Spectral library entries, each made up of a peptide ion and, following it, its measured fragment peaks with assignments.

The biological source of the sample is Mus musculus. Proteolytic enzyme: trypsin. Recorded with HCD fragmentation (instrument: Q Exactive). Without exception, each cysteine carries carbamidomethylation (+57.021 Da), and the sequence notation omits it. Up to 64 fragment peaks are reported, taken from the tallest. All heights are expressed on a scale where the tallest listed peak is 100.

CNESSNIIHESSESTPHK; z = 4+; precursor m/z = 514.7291
* 101.07 → 20
* 102.06 → 38 E immonium
* 110.07 → 57 H immonium
* 116.02 → 12
* 120.08 → 100
* 129.10 → 68 y1-H2O
* 130.09 → 18 y1-NH3
* 133.04 → 43 a1
* 136.08 → 15
* 143.08 → 12
* 147.11 → 23 y1
* 156.08 → 12
* 166.06 → 19
* 171.08 → 19
* 175.12 → 19
* 189.09 → 19
* 199.07 → 12
* 201.12 → 18
* 204.13 → 17
* 216.10 → 20
* 229.12 → 13
* 230.06 → 27
* 235.12 → 42
* 236.12 → 12
* 251.15 → 16
* 258.05 → 21 b2-NH3
* 258.63 → 18
* 267.11 → 20
* 268.09 → 12
* 275.08 → 29 b2
* 284.17 → 26 y2
* 305.18 → 16
* 327.68 → 19
* 363.22 → 12
* 380.19 → 12
* 381.22 → 79 y3
* 402.23 → 69
* 404.12 → 34 b3
* 435.20 → 13
* 473.27 → 37
* 482.20 → 12
* 482.27 → 14 y4
* 544.31 → 64
* 566.31 → 13
* 569.30 → 27 y5
* 569.76 → 40 y10++
* 610.66 → 21
* 611.31 → 14
* 626.80 → 14
* 627.27 → 12 b11-H2O++
* 636.28 → 34 b11++
* 647.34 → 12
* 647.67 → 14
* 648.33 → 12
* 653.67 → 13
* 654.35 → 12
* 655.33 → 23
* 673.37 → 12
* 729.40 → 13
* 739.86 → 12 y13++
* 759.40 → 12
* 783.34 → 22
* 852.36 → 13
* 1001.45 → 13 y9
Conf.: firm

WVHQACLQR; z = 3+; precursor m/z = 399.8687
* 101.07 → 14 Q immonium
* 110.07 → 49 H immonium
* 111.04 → 8
* 114.09 → 10
* 116.02 → 9
* 120.08 → 87
* 129.05 → 8
* 129.10 → 44
* 130.07 → 9
* 130.09 → 10
* 132.08 → 45
* 133.04 → 18 C(cam) immonium
* 136.08 → 73
* 141.07 → 6
* 143.12 → 7
* 147.11 → 14
* 158.09 → 8 y1-NH3
* 159.09 → 45 W immonium
* 166.06 → 13
* 170.06 → 100
* 171.15 → 9
* 172.08 → 8
* 173.13 → 14
* 175.12 → 55 y1
* 187.14 → 15
* 189.60 → 6
* 201.07 → 10
* 209.14 → 7
* 220.11 → 12
* 226.12 → 8
* 237.14 → 29
* 249.16 → 7
* 258.12 → 10
* 262.05 → 7
* 266.13 → 8
* 267.15 → 8
* 267.63 → 11 b4-NH3++
* 286.15 → 17
* 303.18 → 29 y2
* 303.21 → 6
* 319.17 → 26
* 365.19 → 10 internal VHQ
* 378.19 → 6
* 379.19 → 7
* 406.19 → 7
* 408.69 → 7
* 416.26 → 33 y3
* 423.21 → 9 b3
* 430.19 → 6
* 439.21 → 14 b7-H2O++
* 452.21 → 9
* 456.73 → 28 y7++
* 467.78 → 10
* 506.25 → 8
* 525.25 → 10
* 534.25 → 13 b4-NH3
* 576.29 → 28 y4
* 599.29 → 8
* 604.28 → 23
* 647.33 → 29 y5
* 656.35 → 14
* 707.33 → 7
* 758.36 → 10 y6-NH3
* 775.39 → 34 y6
Conf.: firm

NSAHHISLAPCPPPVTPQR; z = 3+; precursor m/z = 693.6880
* 110.07 → 17 H immonium
* 115.09 → 18
* 126.05 → 13
* 129.10 → 27
* 131.12 → 11
* 133.04 → 6 C(cam) immonium
* 136.08 → 7
* 147.11 → 7
* 167.08 → 9
* 175.12 → 10 y1
* 195.11 → 8 internal PP
* 200.10 → 7
* 201.12 → 38 internal IS
* 228.13 → 10
* 229.12 → 30
* 230.10 → 39 internal PC-CO
* 242.15 → 21
* 244.17 → 6
* 258.09 → 32 internal PC
* 263.07 → 7
* 286.14 → 8
* 349.20 → 12 y6++
* 397.73 → 54 y7++
* 416.72 → 10
* 421.72 → 7 b8-H2O++
* 422.21 → 7 b8-NH3++
* 430.72 → 9 b8++
* 443.23 → 15
* 446.26 → 100 y8++
* 466.24 → 22 b9++
* 485.28 → 7
* 547.24 → 15 b5
* 549.28 → 11
* 602.29 → 8
* 637.34 → 16
* 637.84 → 8
* 660.32 → 23 b6
* 661.88 → 15
* 697.40 → 45 y6
* 729.34 → 7 b7-H2O
* 731.38 → 10
* 747.35 → 7 b7
* 794.45 → 42 y7
* 826.49 → 6
* 832.44 → 8 a8
* 842.42 → 10 b8-H2O
* 843.41 → 7 b8-NH3
* 860.43 → 10 b8
* 885.45 → 70
* 891.50 → 89 y8
* 902.48 → 6
* 903.47 → 10
* 931.47 → 46 b9
* 1014.48 → 6
* 1051.53 → 10 y9
* 1097.55 → 6
* 1101.51 → 6
* 1145.60 → 7
* 1148.60 → 14 y10
* 1149.57 → 6
* 1158.54 → 28
* 1176.61 → 6
* 1188.55 → 11 b11
* 1189.56 → 6
Conf.: firm

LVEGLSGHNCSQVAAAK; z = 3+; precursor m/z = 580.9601
* 101.07 → 7 Q immonium
* 102.06 → 6 E immonium
* 110.07 → 12 H immonium
* 120.08 → 6
* 129.07 → 4
* 129.10 → 34 y1-H2O
* 130.09 → 11 y1-NH3
* 136.08 → 12
* 141.10 → 3
* 143.12 → 4 internal GL-CO
* 147.11 → 25 y1
* 157.10 → 3
* 157.13 → 22
* 171.11 → 4 internal GL
* 173.13 → 8
* 175.12 → 10
* 183.11 → 4
* 185.09 → 4
* 185.13 → 8
* 185.16 → 100 a2
* 186.12 → 4
* 187.07 → 4 internal EG
* 200.14 → 19 y2-H2O
* 201.12 → 9 y2-NH3
* 213.16 → 29 b2
* 214.16 → 3
* 218.15 → 15 y2
* 228.13 → 6 internal QV
* 229.12 → 5 internal VE
* 241.08 → 3
* 269.11 → 4
* 278.15 → 4
* 286.14 → 3 internal VEG
* 289.19 → 10 y3
* 300.16 → 6 internal EGL
* 304.16 → 3
* 340.14 → 3
* 360.22 → 11 y4
* 393.14 → 5
* 450.16 → 6
* 459.29 → 4 y5
* 480.74 → 6
* 543.26 → 7 y10++
* 553.27 → 3
* 571.77 → 5 y11++
* 585.25 → 4
* 598.36 → 5
* 607.27 → 3
* 615.28 → 11 y12++
* 672.33 → 5
* 674.38 → 3 y7
* 700.34 → 14 y14++
* 755.85 → 15 y15-H2O++
* 764.86 → 23 y15++
* 765.86 → 4
* 814.39 → 6 y16++
* 834.41 → 5 y8
* 862.43 → 6
* 863.42 → 5
* 934.45 → 6
* 948.46 → 9 y9
* 960.47 → 4
* 976.47 → 8
* 1142.51 → 3
Conf.: firm